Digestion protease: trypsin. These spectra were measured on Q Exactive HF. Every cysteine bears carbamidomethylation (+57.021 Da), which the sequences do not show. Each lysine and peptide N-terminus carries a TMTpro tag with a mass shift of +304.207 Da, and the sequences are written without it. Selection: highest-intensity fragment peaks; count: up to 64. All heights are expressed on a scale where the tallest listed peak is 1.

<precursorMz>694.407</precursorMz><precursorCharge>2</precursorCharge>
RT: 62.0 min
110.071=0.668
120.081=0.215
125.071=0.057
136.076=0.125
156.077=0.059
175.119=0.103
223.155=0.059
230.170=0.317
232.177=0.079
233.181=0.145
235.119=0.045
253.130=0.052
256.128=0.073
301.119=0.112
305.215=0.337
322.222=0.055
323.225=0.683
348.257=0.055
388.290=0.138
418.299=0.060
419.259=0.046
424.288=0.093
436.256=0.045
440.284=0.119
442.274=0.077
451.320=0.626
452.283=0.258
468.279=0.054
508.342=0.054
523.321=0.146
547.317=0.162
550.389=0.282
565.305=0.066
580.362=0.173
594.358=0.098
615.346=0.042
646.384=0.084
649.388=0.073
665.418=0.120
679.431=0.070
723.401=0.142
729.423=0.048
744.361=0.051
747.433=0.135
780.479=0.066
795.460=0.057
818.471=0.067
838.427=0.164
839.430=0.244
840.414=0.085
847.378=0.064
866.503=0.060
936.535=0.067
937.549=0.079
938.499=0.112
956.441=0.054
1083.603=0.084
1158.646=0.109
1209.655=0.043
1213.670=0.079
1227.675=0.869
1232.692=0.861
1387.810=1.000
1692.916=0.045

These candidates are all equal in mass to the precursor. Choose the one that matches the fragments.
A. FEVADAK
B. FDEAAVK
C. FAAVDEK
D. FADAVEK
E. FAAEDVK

E fits best.

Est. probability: 99%
Peaks accounted for:
* 120.08 = F immonium
* 305.22 = tag ion
* 424.29 = a1
* 451.32 = y1
* 452.28 = b1
* 523.32 = b2
* 550.39 = y2
* 594.36 = b3
* 665.42 = y3
* 723.40 = b4
* 838.43 = b5
* 936.54 = y6
* 1387.81 = prec